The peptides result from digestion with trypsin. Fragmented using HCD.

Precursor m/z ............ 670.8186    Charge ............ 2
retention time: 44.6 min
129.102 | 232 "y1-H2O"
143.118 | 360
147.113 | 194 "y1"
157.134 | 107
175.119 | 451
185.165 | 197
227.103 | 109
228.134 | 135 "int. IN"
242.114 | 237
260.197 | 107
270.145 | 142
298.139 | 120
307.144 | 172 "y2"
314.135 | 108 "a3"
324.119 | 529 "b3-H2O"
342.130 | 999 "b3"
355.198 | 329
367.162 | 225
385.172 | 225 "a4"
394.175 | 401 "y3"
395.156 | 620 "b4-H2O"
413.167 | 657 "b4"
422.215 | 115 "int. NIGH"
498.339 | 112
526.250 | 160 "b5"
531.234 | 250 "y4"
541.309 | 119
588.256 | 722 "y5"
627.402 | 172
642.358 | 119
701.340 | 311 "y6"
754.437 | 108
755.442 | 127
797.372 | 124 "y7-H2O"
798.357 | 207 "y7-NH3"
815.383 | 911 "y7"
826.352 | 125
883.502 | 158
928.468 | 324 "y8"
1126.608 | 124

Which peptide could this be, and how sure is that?
[-17.0265]-QETAINIGHSC[+57.0215]K
Match confidence: near certain
Lower-ranked matches: -

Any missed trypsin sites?
No missed cleavages.

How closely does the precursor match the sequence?
A theoretical m/z of 670.8168 puts the error at +2.7 ppm.